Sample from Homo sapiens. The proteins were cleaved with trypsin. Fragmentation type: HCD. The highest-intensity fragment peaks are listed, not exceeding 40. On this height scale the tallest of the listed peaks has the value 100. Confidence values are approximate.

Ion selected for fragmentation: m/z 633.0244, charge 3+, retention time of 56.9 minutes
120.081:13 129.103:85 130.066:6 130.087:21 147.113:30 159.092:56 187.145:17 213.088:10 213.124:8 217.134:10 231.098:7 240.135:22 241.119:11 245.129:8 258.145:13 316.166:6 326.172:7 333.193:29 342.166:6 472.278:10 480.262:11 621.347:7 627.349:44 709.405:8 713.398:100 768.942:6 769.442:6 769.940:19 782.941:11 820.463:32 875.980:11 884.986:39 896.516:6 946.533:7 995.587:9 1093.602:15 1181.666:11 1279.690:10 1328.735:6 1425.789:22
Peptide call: KETLPFWVRLFFWK
Chance of being right: 99%
Also possible: n/a
Precursor error: +3.3 ppm
Backbone bonds with an ion: 11 of 13
From protein: Lactosylceramide alpha-2,3-sialyltransferase (ST3GAL5, Q9UNP4)
Protein's organism: Homo sapiens
Measured neutral mass: 1896.051 Da
Residues whose order the peaks leave open: R9-F11
Fragment annotation:
- Imm-F, 120.08
- y1-H2O+, 129.10
- y1-NH3+, 130.09
- y1+, 147.11
- Imm-W, 159.09
- internal-ET-H2O, 213.09
- internal-PF-CO, 217.13
- internal-ET, 231.10
- b2-H2O+, 240.14
- b2-NH3+, 241.12
- internal-PF, 245.13
- b2+, 258.15
- y2-NH3+, 316.17
- y2+, 333.19
- b3-NH3+, 342.17
- b4+, 472.28
- y3+, 480.26
- p-NH3+++, 627.35
- b11++, 709.41
- y10++, 713.40
- y11++, 769.94
- b12++, 782.94
- y12++, 820.46
- b13++, 875.98
- y13++, 884.99
- y6+, 896.52
- y7+, 995.59
- y8+, 1181.67
- y9+, 1328.74
- y10+, 1425.79